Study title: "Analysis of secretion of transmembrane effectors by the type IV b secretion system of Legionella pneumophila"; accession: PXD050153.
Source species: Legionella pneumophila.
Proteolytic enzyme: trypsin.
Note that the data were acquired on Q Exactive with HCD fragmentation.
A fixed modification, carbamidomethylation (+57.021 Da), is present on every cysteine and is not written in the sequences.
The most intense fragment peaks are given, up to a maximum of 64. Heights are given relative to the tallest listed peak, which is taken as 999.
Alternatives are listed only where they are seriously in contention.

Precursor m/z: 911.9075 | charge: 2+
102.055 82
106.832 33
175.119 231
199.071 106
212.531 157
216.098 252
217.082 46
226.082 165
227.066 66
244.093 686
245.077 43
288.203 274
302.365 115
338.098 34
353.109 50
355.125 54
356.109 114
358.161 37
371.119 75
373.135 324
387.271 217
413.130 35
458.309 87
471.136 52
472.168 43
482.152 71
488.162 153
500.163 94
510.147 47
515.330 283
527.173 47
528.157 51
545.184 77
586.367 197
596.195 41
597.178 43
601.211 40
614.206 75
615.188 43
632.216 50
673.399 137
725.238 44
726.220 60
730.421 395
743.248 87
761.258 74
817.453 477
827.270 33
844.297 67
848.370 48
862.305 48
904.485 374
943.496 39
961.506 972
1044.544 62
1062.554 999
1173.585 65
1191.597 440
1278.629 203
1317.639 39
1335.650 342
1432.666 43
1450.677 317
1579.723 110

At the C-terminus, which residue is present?
R = arginine.

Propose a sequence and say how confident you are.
{"NEEDGSETGSSGSAGAVLR": "secure, 99%"}

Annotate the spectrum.
| m/z | ion |
|---|---|
| 1062.55 | y12 |
| 961.51 | y11 |
| 244.09 | b2 |
| 817.45 | y9 |
| 1191.60 | y13 |
| 730.42 | y8 |
| 904.49 | y10 |
| 1335.65 | y15 |
| 373.14 | b3 |
| 1450.68 | y16 |
| 515.33 | y5 |
| 288.20 | y2 |
| 216.10 | a2 |
| 175.12 | y1 |
| 387.27 | y3 |
| 1278.63 | y14 |
| 586.37 | y6 |
| 226.08 | b2-H2O |
| 488.16 | b4 |
| 673.40 | y7 |
| 356.11 | b3-NH3 |
| 1579.72 | y17 |
| 199.07 | internal SE-H2O |
| 743.25 | b7-H2O |
| 458.31 | y4 |
| 102.06 | immonium E |
| 545.18 | b5 |
| 614.21 | b6-H2O |
| 761.26 | b7 |
| 844.30 | b8-H2O |
| 227.07 | b2-NH3 |
| 1173.59 | y13-H2O |
| 1044.54 | y12-H2O |
| 355.13 | b3-H2O |
| 471.14 | b4-NH3 |
| 528.16 | b5-NH3 |
| 632.22 | b6 |
| 862.31 | b8 |
| 527.17 | b5-H2O |
| 217.08 | internal SE |
| 615.19 | b6-NH3 |
| 245.08 | internal ED |
| 1432.67 | y16-H2O |
| 943.50 | y11-H2O |
| 1317.64 | y15-H2O |

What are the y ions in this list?
y1, y2, y3, y4, y5, y6, y7, y8, y9, y10, y11, y12, y13, y14, y15, y16 and y17.

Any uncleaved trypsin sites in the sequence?
It has none.

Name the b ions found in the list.
b2, b3, b4, b5, b6, b7 and b8.

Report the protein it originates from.
Small ribosomal subunit protein uS7 (rpsG, Q5ZYP7), residues 60 to 78.